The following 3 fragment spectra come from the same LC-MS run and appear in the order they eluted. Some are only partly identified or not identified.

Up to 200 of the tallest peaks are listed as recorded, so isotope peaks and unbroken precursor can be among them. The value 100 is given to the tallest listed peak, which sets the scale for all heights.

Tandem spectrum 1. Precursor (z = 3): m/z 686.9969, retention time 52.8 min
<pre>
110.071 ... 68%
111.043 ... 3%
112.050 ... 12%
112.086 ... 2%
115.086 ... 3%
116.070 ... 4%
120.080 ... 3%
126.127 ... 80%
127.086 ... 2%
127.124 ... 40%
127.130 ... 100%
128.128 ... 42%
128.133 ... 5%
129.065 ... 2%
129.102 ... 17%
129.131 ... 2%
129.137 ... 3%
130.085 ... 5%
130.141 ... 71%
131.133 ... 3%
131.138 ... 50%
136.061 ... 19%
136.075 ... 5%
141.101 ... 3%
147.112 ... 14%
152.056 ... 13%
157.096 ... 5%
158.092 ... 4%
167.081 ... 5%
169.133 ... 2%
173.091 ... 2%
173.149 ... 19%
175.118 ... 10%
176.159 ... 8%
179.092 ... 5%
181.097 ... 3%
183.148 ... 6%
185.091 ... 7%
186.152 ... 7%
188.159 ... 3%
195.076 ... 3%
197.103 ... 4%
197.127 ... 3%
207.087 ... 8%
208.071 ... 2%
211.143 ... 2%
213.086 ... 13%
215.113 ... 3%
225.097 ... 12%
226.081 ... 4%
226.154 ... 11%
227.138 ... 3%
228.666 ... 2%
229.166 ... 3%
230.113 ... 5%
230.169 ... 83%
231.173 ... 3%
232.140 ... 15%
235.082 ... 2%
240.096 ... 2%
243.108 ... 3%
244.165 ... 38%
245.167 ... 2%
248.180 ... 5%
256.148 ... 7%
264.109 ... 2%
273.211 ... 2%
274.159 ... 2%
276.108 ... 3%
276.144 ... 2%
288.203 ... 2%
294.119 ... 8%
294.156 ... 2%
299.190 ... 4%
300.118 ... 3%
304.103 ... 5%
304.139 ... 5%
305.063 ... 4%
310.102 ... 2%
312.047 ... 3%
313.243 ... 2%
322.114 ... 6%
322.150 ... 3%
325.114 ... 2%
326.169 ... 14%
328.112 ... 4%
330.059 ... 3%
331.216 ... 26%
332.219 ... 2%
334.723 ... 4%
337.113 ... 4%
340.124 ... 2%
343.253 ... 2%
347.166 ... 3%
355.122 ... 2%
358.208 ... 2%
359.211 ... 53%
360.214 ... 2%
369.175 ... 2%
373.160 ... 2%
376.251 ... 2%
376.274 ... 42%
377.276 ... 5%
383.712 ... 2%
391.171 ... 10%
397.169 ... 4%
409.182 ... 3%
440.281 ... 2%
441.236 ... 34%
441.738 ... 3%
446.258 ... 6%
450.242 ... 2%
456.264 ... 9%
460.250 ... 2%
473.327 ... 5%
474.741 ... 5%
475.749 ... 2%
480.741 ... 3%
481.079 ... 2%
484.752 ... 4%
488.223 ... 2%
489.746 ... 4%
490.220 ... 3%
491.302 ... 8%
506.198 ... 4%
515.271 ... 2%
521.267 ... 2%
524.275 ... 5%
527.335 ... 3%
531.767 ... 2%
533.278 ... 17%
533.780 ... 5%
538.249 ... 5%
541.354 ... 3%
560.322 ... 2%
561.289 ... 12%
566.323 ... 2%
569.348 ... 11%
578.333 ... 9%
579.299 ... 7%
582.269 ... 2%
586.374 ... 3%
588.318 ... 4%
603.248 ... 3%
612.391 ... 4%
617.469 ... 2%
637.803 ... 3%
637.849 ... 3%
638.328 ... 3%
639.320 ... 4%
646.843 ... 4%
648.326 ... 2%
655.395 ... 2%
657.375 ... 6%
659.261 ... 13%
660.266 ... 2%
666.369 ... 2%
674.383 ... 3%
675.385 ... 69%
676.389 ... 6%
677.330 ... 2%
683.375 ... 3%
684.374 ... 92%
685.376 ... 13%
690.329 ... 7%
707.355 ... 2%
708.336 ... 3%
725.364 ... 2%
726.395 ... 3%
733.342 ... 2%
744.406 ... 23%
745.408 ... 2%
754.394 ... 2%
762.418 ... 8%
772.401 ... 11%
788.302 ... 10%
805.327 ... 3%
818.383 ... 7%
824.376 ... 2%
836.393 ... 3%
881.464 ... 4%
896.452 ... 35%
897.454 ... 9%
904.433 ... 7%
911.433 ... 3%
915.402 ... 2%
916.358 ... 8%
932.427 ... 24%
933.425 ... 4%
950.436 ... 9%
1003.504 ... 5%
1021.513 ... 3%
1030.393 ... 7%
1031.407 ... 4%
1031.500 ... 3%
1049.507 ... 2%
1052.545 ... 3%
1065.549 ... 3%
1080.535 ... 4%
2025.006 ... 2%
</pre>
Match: [+229.1629]-EPLDPDPSHS[+79.9663]PSDK[+229.1629]
Confidence in the match: near certain, 99%
Runners-up: none close
Modifications: a TMT 6/10/11-plex tag on the N-terminus, phosphorylation on S10 and a TMT 6/10/11-plex tag on K14
Theoretical neutral mass: 2057.9713 Da
Peak annotations: 110.07 = H immonium; 126.13 = reporter ion; 127.12 = reporter ion; 127.13 = reporter ion; 128.13 = reporter ion; 128.13 = reporter ion; 129.13 = reporter ion; 129.14 = reporter ion; 130.14 = reporter ion; 131.13 = reporter ion; 131.14 = reporter ion; 157.10 = internal PS-CO; 167.08 = internal PS-H2O; 183.15 = internal PL-CO; 185.09 = internal PS; 197.10 = internal SH-CO; 207.09 = internal SH-H2O; 211.14 = internal PL; 213.09 = internal DP; 225.10 = internal SH; 230.17 = tag ion; 231.17 = tag ion isotope; 300.12 = internal DPS; 304.14 = internal PSH-H2O; 305.06 = internal HS[+79.9663]; 322.15 = internal PSH; 326.17 = internal PLD; 328.11 = internal DPD; 331.22 = a1; 332.22 = a1 isotope; 359.21 = b1; 360.21 = b1 isotope; 376.27 = y1; 377.28 = y1 isotope; 397.17 = internal PDPS; 441.24 = y6-H3PO4++; 441.74 = y6-H3PO4++ isotope; 456.26 = b2; 484.75 = y7-H3PO4++; 490.22 = y6++; 491.30 = y2; 533.28 = y8-H3PO4++; 533.78 = y8-H3PO4++ isotope; 538.25 = internal PLDPD; 541.35 = a3; 560.32 = y3-H2O; 569.35 = b3; 578.33 = y3; 582.27 = y8++; 639.32 = y10-H3PO4++; 657.38 = y4-H2O; 666.37 = b4-H2O; 675.39 = y4; 676.39 = y4 isotope; 684.37 = b4; 685.38 = b4 isotope; 744.41 = y5-H3PO4; 745.41 = y5-H3PO4 isotope; 824.38 = y5-H2O; 881.46 = y6-H3PO4; 896.45 = b6; 897.45 = b6 isotope; 1052.55 = a8; 1065.55 = y8-H3PO4; 1080.54 = b8

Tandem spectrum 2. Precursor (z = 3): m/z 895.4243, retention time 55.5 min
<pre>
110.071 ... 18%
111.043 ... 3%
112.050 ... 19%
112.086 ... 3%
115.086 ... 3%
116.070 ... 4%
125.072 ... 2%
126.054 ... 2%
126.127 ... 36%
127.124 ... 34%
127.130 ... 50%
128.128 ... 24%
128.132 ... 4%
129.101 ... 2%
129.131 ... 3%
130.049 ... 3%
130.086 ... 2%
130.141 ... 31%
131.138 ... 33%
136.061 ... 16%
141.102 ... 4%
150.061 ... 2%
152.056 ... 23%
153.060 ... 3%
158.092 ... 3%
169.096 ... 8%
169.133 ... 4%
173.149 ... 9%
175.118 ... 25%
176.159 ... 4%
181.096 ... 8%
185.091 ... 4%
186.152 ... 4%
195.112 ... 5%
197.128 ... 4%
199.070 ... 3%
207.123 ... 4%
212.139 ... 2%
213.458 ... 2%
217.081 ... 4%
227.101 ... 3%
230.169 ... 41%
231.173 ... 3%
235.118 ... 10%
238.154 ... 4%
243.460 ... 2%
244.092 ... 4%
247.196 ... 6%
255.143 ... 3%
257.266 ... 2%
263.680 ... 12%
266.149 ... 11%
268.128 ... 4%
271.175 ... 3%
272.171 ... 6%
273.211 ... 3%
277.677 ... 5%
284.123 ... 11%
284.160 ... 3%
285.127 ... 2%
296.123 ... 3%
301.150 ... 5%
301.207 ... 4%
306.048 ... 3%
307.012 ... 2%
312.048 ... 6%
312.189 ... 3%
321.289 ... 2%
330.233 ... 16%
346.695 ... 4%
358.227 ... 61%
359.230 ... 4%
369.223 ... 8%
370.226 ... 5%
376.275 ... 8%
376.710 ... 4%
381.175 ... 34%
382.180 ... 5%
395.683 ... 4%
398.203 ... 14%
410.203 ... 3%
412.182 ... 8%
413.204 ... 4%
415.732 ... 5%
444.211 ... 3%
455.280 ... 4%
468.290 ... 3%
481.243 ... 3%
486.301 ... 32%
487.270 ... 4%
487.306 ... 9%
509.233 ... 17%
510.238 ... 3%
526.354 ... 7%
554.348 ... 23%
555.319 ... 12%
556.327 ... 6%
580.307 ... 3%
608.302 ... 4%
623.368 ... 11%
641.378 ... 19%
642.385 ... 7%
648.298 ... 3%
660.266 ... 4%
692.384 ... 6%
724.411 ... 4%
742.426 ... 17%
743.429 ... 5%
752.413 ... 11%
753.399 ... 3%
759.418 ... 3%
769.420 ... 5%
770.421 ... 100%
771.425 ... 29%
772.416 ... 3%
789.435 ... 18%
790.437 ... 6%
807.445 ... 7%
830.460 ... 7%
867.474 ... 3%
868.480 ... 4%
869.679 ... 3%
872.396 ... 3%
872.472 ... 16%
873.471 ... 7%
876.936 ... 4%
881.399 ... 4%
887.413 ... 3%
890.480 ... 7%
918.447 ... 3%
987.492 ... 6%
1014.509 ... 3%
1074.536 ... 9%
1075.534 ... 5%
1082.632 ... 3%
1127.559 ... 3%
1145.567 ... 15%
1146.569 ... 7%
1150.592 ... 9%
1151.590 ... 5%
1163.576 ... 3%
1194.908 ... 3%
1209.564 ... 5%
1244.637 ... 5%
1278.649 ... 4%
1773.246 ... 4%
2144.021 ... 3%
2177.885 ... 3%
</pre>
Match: [+229.1629]-QPVSEPPADQVASDM[+15.9949]PHS[+79.9663]PTLR
Confidence in the match: near certain, 99%
Runners-up: none close
Modifications: a TMT 6/10/11-plex tag on the N-terminus, oxidation on M15 and phosphorylation on S18
Theoretical neutral mass: 2683.2516 Da
Peak annotations: 110.07 = H immonium; 112.09 = R-NH3 immonium; 126.13 = reporter ion; 127.12 = reporter ion; 127.13 = reporter ion; 128.13 = reporter ion; 128.13 = reporter ion; 129.13 = reporter ion; 130.14 = reporter ion; 131.14 = reporter ion; 141.10 = internal PA-CO; 158.09 = y1-NH3; 169.10 = internal PA; 169.13 = internal PV-CO; 175.12 = y1; 195.11 = internal PP; 197.13 = internal PV; 199.07 = internal SE-H2O; 207.12 = internal PH-CO; 217.08 = internal SE; 227.10 = internal EP; 230.17 = tag ion; 231.17 = tag ion isotope; 235.12 = internal PH; 244.09 = internal DQ; 266.15 = internal PPA; 271.18 = y2-NH3; 284.12 = internal PAD; 284.16 = internal PVS; 285.13 = internal PAD isotope; 312.19 = internal PTL; 330.23 = a1; 346.70 = y6-H3PO4++; 358.23 = b1; 359.23 = b1 isotope; 381.18 = internal PPAD; 382.18 = internal PPAD isotope; 395.68 = y6++; 412.18 = internal PADQ; 413.20 = internal PVSE; 444.21 = y7++; 455.28 = b2; 468.29 = y4-H2O; 486.30 = y4; 487.31 = y4 isotope; 509.23 = internal PPADQ; 510.24 = internal PPADQ isotope; 526.35 = a3; 554.35 = b3; 555.32 = y5-H3PO4; 556.33 = y5-H3PO4 isotope; 608.30 = internal PPADQV; 623.37 = b4-H2O; 641.38 = b4; 642.39 = b4 isotope; 692.38 = y6-H3PO4; 742.43 = a5; 743.43 = a5 isotope; 752.41 = b5-H2O; 753.40 = b5-NH3; 770.42 = b5; 771.43 = b5 isotope; 789.44 = y7-H3PO4; 790.44 = y7-H3PO4 isotope; 867.47 = b6; 868.48 = b6 isotope; 887.41 = y7; 1150.59 = b9; 1151.59 = b9 isotope; 1209.56 = y11-H3PO4; 1278.65 = b10

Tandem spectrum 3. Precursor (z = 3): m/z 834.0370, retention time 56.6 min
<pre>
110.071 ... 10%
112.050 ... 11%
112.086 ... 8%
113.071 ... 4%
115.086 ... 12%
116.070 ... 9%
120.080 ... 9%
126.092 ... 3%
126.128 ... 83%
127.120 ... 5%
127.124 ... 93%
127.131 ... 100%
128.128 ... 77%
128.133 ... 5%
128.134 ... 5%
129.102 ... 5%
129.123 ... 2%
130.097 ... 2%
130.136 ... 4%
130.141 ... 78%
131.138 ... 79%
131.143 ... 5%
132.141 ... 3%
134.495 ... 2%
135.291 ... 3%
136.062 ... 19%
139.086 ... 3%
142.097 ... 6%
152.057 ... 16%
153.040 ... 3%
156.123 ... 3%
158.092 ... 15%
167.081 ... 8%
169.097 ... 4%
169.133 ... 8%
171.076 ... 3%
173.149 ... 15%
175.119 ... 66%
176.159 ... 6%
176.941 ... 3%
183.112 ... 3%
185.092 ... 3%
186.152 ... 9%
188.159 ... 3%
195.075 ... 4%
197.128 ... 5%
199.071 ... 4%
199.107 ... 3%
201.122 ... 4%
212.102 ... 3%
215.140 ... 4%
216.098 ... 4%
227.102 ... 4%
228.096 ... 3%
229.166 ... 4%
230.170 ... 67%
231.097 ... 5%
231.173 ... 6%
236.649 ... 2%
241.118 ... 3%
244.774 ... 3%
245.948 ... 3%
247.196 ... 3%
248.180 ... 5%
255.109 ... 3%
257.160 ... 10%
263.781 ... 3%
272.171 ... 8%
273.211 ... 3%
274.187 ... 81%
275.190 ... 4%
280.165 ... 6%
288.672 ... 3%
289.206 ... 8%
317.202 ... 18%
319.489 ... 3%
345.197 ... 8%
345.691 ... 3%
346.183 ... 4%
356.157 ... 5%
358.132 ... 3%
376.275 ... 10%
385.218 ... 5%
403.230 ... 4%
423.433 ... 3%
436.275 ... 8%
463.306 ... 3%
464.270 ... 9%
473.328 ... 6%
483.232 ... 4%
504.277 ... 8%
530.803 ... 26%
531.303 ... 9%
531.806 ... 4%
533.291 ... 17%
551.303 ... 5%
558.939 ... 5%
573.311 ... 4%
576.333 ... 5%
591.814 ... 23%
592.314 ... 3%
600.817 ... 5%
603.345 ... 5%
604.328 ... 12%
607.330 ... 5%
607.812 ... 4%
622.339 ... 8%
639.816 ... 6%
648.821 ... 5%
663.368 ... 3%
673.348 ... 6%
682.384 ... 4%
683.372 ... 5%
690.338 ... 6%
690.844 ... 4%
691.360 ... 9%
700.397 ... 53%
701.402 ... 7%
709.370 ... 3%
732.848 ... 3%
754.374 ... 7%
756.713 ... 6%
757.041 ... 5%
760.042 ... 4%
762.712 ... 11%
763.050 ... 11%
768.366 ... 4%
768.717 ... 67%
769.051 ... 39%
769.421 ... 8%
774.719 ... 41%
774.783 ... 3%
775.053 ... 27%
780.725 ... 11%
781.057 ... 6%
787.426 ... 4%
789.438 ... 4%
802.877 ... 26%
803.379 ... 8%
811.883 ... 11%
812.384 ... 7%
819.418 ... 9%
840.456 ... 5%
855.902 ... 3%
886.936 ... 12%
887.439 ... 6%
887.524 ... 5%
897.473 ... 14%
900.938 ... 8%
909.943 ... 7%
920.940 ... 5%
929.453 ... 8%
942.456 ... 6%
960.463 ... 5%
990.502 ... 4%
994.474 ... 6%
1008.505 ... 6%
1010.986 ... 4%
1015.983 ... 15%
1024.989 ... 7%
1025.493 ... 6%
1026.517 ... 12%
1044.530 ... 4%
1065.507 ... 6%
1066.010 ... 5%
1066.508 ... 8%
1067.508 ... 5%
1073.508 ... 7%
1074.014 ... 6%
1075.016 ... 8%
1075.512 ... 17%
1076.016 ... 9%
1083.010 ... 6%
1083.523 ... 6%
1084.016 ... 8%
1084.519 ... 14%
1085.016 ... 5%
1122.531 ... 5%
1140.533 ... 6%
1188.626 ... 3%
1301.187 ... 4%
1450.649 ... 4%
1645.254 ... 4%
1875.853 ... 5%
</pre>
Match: [+229.1629]-SFSAS[+79.9663]QSTDREGAS[+79.9663]PVTEVR
Confidence in the match: toss-up, 60%
Runners-up: [+229.1629]-SFSASQS[+79.9663]TDREGAS[+79.9663]PVTEVR, long shot, 20%; [+229.1629]-SFSASQST[+79.9663]DREGAS[+79.9663]PVTEVR, long shot, 15%
Peak annotations under the best match: 112.09 = R-NH3 immonium; 120.08 = F immonium; 126.13 = reporter ion; 127.12 = reporter ion; 127.12 = reporter ion; 127.13 = reporter ion; 128.13 = reporter ion; 128.13 = reporter ion; 128.13 = reporter ion; 130.14 = reporter ion; 130.14 = reporter ion; 131.14 = reporter ion; 131.14 = reporter ion; 132.14 = reporter ion isotope; 158.09 = y1-NH3; 175.12 = y1; 230.17 = tag ion; 231.17 = tag ion isotope; 257.16 = y2-NH3; 274.19 = y2; 275.19 = y2 isotope; 289.21 = a1; 317.20 = b1; 385.22 = y3-H2O; 403.23 = y3; 436.28 = a2; 464.27 = b2; 504.28 = y4; 533.29 = b3-H2O; 551.30 = b3; 591.81 = y11-H3PO4++; 592.31 = y11-H3PO4++ isotope; 603.35 = y5; 604.33 = b4-H2O; 622.34 = b4; 639.82 = b10-H3PO4++; 682.38 = y6-H2O; 683.37 = y6-NH3; 691.36 = b5-H3PO4; 700.40 = y6; 701.40 = y6 isotope; 732.85 = b12-H3PO4++; 768.37 = b13-H3PO4++; 769.42 = y7-H3PO4; 819.42 = b6-H3PO4; 840.46 = y8-H3PO4; 897.47 = y9-H3PO4; 1026.52 = y10-H3PO4; 1122.53 = b9-H3PO4

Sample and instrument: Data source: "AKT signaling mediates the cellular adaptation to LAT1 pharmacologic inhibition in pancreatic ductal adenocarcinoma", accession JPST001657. Sample organism: Homo sapiens. Cleavage enzyme: trypsin. What were the spectra measured on? Q Exactive.